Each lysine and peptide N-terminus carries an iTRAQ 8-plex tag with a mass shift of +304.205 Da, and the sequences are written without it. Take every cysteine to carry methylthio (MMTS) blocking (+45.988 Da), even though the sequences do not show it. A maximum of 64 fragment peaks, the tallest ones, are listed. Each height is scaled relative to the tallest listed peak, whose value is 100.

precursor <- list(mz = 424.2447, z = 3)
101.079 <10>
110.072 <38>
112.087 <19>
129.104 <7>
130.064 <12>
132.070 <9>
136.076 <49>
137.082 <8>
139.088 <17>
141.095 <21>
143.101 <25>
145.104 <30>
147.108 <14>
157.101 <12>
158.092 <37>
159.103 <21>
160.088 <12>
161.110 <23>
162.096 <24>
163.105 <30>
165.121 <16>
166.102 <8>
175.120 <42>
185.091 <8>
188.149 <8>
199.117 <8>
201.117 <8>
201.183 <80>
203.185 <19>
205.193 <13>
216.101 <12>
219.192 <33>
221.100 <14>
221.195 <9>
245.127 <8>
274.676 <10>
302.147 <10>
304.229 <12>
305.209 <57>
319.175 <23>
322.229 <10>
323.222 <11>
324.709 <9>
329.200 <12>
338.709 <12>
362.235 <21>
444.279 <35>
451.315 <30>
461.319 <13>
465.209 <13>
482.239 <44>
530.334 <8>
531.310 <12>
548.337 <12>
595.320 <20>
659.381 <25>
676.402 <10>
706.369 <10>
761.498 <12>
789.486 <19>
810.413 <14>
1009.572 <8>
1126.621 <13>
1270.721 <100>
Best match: RSQIYGSR [firm]
PTMs: only the fixed ones
Monoisotopic mass: 1269.7096 Da
Precursor mass error: +2.1 ppm
Bond coverage: 7 of 7
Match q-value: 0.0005
Measured neutral mass: 1269.712 Da
Annotation: [(112.087, "Imm-R-NH3"), (136.076, "Imm-Y"), (137.082, "Imm-Y M+1"), (158.092, "y1-NH3"), (160.088, "y3^2"), (175.120, "y1"), (245.127, "y2-NH3"), (274.676, "b2^2"), (302.147, "y3-NH3"), (319.175, "y3"), (338.709, "b3^2"), (461.319, "b1"), (465.209, "y4-NH3"), (482.239, "y4"), (530.334, "b2-H2O"), (531.310, "b2-NH3"), (548.337, "b2"), (595.320, "y5"), (659.381, "b3-NH3"), (676.402, "b3"), (761.498, "a4"), (789.486, "b4"), (810.413, "y7"), (1009.572, "b6"), (1270.721, "p")]

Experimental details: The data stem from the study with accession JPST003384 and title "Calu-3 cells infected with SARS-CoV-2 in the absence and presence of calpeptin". The sample was sourced from Homo sapiens. Sample conditions: strain: Calu-3; material: cells. Enzyme: trypsin. Tandem mass spectra were obtained on TripleTOF 5600.